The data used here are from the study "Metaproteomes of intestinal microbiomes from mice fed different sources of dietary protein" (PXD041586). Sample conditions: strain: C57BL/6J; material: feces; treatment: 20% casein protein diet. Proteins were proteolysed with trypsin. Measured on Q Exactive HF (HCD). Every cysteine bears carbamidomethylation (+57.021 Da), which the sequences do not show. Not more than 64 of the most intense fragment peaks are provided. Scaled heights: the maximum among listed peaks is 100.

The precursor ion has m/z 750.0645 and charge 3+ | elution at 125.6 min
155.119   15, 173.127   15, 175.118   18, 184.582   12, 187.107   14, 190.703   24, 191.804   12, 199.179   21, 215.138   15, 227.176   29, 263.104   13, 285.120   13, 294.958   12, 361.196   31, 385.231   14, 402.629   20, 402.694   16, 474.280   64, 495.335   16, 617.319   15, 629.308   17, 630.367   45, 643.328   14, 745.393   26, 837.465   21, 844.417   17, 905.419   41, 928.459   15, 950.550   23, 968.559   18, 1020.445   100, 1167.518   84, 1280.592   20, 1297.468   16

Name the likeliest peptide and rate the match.
LLLAEVDTLLFDCDGVLWR
Conf.: 99%
Runners-up: -

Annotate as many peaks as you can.
175.118	y1 +R
361.196	y2 +W
474.280	y3 +L
630.367	y5 +GV
745.393	y6 +D
905.419	y7 +C
1020.445	y8 +D
1167.518	y9 +F
1280.592	y10 +L
227.176	b2 +LL
968.559	b9
837.465	b8-18
950.550	b9-18
199.179	a2
215.138	internal TL

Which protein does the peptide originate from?
Glycerol-3-phosphate phosphatase (Pgp, Q8CHP8, Mus musculus), residues 23 to 41.

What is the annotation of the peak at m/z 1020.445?
m/z 1020.445 is due to y8, that is, the last 8 residues (DCDGVLWR), charge 1+.

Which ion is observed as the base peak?
m/z 1020.445 represents y8, namely the last 8 residues (DCDGVLWR), charge 1+.